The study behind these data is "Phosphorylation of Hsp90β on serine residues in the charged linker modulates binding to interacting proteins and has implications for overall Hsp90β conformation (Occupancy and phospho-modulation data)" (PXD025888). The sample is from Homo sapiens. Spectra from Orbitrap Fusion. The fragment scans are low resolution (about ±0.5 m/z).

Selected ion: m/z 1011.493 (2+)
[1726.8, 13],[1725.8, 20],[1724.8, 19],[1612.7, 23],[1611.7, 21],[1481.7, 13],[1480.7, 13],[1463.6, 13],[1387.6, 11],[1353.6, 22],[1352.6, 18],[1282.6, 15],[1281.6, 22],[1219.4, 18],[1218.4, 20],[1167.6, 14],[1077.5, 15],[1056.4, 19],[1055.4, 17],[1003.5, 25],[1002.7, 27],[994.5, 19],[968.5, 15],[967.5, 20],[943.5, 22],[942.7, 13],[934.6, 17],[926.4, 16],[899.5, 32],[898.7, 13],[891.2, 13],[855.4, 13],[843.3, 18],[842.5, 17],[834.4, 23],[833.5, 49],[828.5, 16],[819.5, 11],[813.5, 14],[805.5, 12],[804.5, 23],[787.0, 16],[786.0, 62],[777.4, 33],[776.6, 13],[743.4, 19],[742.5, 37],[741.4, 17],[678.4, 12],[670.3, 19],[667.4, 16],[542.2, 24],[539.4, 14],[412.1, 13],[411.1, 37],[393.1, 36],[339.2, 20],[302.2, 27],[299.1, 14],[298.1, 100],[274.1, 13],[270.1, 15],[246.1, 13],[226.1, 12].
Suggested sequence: HC[+57.0215]IMQANAEYHQSILAK[+8.0142] (prob. 99%)
Modifications: carbamidomethylation on C2 and a heavy SILAC label on K17 | Chemical formula: C80[13C]6H136N24[15N]2O26S2 | Calculated monoisotopic mass: 2020.9702 Da | Share of listed intensity explained: 64% | Backbone bonds with an ion: 14 of 16 | Neutral mass: 2020.971 Da | Order taken from the database: H1-C2, A16-K17
Fragment annotation:
226.1,y2
270.1,a2
298.1,b2
339.2,y3
393.1,b3-H2O
411.1,b3
412.1,b3 isotope
539.4,y5
542.2,b4
667.4,y6
670.3,b5
678.4,b11++
741.4,b6
742.5,b12++
786.0,b13++
804.5,y7
805.5,y7 isotope
833.5,b14-H2O++
842.5,b14++
855.4,b7
926.4,b8
967.5,y8
968.5,y8 isotope
1002.7,p-H2O++
1055.4,b9
1167.6,y10
1218.4,b10
1219.4,b10 isotope
1281.6,y11
1282.6,y11 isotope
1352.6,y12
1480.7,y13
1481.7,y13 isotope
1611.7,y14
1612.7,y14 isotope
1724.8,y15
1725.8,y15 isotope